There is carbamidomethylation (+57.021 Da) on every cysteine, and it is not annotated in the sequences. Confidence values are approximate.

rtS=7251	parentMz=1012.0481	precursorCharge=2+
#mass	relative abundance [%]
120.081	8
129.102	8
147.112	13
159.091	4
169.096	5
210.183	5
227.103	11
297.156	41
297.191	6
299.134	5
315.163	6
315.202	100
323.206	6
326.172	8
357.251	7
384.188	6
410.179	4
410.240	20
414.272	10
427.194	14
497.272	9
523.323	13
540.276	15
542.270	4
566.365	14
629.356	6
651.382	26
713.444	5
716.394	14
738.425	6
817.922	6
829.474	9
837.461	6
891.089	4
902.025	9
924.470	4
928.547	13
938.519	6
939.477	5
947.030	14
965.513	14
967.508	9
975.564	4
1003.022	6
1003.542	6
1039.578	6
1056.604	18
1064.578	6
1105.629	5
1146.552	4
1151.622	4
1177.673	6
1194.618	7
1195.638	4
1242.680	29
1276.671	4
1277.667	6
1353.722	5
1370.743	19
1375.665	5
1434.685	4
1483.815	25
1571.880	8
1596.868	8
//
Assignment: (+43.01)-SPAQILQWQVLSNTVPAK
P(correct): 0.90
Elemental formula: C91H147N25O27
Matched intensity: 69%
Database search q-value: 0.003
Protein match: Kappa-casein (CSN3, P02668)
Precursor neutral mass: 2022.082 Da
Residues the ladder does not order: P2-A3, N13-T14, P16-A17
Peak identities:
- 129.102: y1-H2O
- 147.112: y1
- 159.091: immonium W
- 169.096: PA internal
- 297.156: PAQ internal
- 297.191: y3-H2O
- 299.134: b3
- 315.163: LSN internal
- 315.202: y3
- 410.240: PAQI internal
- 414.272: y4
- 427.194: b4
- 523.323: PAQIL internal
- 540.276: b5
- 542.270: QWQV internal
- 629.356: y6
- 651.382: PAQILQ internal
- 716.394: y7
- 829.474: y8
- 928.547: y9
- 938.519: y17-NH3++
- 947.030: y17++
- 967.508: b8
- 1003.542: precursor-NH3++
- 1039.578: y10-NH3
- 1056.604: y10
- 1194.618: b10
- 1242.680: y11
- 1353.722: y12-NH3
- 1370.743: y12
- 1483.815: y13

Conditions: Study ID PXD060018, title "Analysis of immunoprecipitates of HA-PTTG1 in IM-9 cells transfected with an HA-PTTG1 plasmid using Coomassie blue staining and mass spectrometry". In terms of species, the sample is from Homo sapiens. Sample details: strain: IM-9; material: cells; genotype: overexpression of HA-PTTG1; treatment: anti-HA immunoprecipitation (bait HA-PTTG1); extract: anti-HA agarose immunoprecipitate, SDS-PAGE gel bands. Digestion was done with trypsin. MS/MS on LTQ Orbitrap, fragmentation by HCD.